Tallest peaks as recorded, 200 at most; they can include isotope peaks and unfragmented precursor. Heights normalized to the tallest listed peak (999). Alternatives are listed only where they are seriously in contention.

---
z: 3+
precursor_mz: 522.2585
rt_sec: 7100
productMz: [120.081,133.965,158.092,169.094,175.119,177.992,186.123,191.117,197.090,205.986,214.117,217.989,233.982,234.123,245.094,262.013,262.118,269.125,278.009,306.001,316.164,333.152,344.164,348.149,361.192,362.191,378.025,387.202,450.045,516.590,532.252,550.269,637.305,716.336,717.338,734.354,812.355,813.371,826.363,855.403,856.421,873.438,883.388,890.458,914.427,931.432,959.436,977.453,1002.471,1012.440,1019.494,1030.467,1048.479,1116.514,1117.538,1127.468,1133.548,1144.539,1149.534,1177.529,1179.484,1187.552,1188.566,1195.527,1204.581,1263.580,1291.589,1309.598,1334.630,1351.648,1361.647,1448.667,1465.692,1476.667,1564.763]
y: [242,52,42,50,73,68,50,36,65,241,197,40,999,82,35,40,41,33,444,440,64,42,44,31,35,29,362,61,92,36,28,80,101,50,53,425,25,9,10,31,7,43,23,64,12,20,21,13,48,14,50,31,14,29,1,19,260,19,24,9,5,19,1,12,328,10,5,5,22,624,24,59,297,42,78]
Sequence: VNFANERPSGGGGFR 0.99
Modified residues: none
Calculated mass: 1563.7542 Da
Intensity explained: 50%
Bond coverage: 10 of 14
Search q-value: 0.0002
Neutral mass: 1563.754 Da
Annotation:
* 120.081 = immonium F
* 158.092 = y1-NH3
* 175.119 = y1
* 186.123 = a2
* 197.090 = b2-NH3
* 214.117 = b2
* 234.123 = int. NF-CO
* 262.118 = int. NF
* 344.164 = b3-NH3
* 361.192 = b3
* 516.590 = p-NH3³⁺
* 550.269 = y6
* 637.305 = y7
* 716.336 = y8-H2O
* 717.338 = y8-NH3
* 734.354 = y8
* 873.438 = y9-NH3
* 890.458 = y9
* 1002.471 = y10-NH3
* 1019.494 = y10
* 1116.514 = y11-NH3
* 1133.548 = y11
* 1187.552 = y12-NH3
* 1188.566 = y12-NH3+i
* 1204.581 = y12
* 1334.630 = y13-NH3
* 1351.648 = y13
* 1448.667 = y14-NH3
* 1465.692 = y14
* 1564.763 = p

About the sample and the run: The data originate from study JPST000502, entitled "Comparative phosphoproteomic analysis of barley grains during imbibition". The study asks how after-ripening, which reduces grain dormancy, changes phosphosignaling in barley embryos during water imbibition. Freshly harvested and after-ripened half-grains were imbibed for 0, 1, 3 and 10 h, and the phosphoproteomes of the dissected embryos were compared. Conditions of this sample: organism: Hordeum vulgare; strain: Golden Promise; material: embryo; extract: phosphopeptide enrichment (HAMMOC, titania). Proteolytic enzyme: trypsin. Data acquired on TripleTOF 5600.